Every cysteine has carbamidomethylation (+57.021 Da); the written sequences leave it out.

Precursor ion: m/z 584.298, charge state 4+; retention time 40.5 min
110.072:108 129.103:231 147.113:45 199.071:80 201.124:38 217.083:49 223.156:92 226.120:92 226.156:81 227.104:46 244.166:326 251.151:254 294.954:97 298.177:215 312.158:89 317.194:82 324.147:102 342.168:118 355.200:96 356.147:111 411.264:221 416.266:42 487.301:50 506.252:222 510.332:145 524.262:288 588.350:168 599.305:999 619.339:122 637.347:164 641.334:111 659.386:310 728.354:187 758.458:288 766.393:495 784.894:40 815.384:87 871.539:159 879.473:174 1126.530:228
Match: HIWSLEISNKPN(deam)VSEPEEPK
How sure: 0.95
Modifications: deamidation on N12; Formula: C104H160N26O35; Monoisotopic mass: 2333.1539 Da; Explained intensity: 68%; Organism: Homo sapiens; Measured neutral mass: 2333.163 Da; Residues whose order the peaks leave open: H1-I2, W3-S4, S8-K10, P11-V13, P16-E18
Interpreted peaks: 147.113 y1 +K | 244.166 y2 +P | 599.305 y5 +PEE | 728.354 y6 +E | 815.384 y7 +S | 1126.530 y10 +PN(deam)V | 784.894 y14(2+) | 251.151 b2 +HI | 524.262 b4 +WS | 637.347 b5 +L | 766.393 b6 +E | 879.473 b7 +I | 129.103 y1-H2O | 226.156 y2-H2O | 355.200 y3-H2O | 506.252 b4-H2O | 619.339 b5-H2O | 223.156 a2 | 199.071 int SE-H2O | 201.124 int SL | 217.083 int SE | 227.104 int EP | 312.158 int PN(deam)V | 356.147 int EPE | 110.072 immonium H

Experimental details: Species of origin: Homo sapiens. The digest was prepared with trypsin. Fragmentation by HCD.